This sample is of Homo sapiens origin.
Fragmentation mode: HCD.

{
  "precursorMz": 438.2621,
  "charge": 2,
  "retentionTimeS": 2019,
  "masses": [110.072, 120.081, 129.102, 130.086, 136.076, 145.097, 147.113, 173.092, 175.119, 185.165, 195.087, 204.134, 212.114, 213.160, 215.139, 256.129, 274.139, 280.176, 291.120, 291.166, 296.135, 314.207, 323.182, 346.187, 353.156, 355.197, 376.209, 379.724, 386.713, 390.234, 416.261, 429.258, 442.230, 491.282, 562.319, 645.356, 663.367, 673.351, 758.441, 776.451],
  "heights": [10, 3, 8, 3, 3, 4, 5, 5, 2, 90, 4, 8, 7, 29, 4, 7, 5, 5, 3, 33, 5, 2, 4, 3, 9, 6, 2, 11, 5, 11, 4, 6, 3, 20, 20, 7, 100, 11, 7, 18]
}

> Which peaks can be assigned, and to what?
147.113 -> y1 +K; 204.134 -> y2 +G; 291.166 -> y3 +S; 390.234 -> y4 +V; 491.282 -> y5 +T; 562.319 -> y6 +A; 663.367 -> y7 +T; 776.451 -> y8 +L; 213.160 -> b2 +VL; 314.207 -> b3 +T; 129.102 -> y1-H2O; 130.086 -> y1-NH3; 274.139 -> y3-NH3; 645.356 -> y7-H2O; 323.182 -> y7-H2O++; 758.441 -> y8-H2O; 379.724 -> y8-H2O++; 185.165 -> a2; 429.258 -> parent-H2O++; 145.097 -> internal TA-CO; 173.092 -> internal TA; 215.139 -> internal LT

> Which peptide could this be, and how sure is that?
VLTATVSGK
Est. probability: 99%

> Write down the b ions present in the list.
b2 and b3.

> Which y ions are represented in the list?
y1, y2, y3, y4, y5, y6, y7 and y8.